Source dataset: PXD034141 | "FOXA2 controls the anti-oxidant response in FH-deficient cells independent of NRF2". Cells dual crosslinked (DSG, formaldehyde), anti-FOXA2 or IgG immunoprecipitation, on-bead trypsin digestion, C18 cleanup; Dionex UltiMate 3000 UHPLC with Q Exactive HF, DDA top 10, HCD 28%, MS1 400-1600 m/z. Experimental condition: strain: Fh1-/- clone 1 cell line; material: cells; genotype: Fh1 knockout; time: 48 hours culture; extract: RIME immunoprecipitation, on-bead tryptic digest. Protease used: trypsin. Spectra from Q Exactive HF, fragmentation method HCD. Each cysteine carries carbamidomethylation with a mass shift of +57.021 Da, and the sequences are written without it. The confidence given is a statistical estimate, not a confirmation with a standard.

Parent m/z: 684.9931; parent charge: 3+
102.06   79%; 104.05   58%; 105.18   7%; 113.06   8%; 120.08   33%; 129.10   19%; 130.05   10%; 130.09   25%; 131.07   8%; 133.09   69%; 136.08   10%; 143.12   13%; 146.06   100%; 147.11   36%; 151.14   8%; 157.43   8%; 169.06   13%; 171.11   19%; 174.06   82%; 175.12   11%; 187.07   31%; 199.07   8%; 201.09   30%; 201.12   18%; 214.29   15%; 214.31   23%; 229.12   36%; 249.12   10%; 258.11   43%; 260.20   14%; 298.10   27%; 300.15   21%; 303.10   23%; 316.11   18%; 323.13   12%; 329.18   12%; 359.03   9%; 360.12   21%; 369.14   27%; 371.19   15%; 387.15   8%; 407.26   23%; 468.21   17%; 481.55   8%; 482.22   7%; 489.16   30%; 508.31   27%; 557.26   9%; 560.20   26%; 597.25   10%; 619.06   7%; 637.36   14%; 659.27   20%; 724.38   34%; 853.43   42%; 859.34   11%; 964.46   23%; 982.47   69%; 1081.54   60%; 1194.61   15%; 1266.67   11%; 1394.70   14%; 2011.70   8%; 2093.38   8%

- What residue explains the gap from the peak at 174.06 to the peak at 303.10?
  Gap 129.04: glutamate (E), residue mass 129.04.

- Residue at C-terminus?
  K, lysine.

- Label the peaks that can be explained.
  imm E 102.06, imm M 104.05, imm F 120.08, y1-H2O+ 129.10, y1-NH3+ 130.09, internal AV-CO 143.12, a1+ 146.06, y1+ 147.11, internal EG-H2O 169.06, internal AV 171.11, b1+ 174.06, internal EG 187.07, internal EA 201.09, internal VE-CO 201.12, internal VE 229.12, internal TF 249.12, internal GEA 258.11, y2+ 260.20, internal EGE-H2O 298.10, internal EAV 300.15, b2+ 303.10, internal EGE 316.11, b3+ 360.12, internal AVEA 371.19, internal EGEA 387.15, y3+ 407.26, b4+ 489.16, y4+ 508.31, b5+ 560.20, y5+ 637.36, b6+ 659.27, y6+ 724.38, y7+ 853.43, b8+ 859.34, y8-H2O+ 964.46, y8+ 982.47, y9+ 1081.54, y10+ 1194.61, y12+ 1394.70

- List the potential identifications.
  * [Acetyl]-MEGEAVEAIVEESETFIK - very high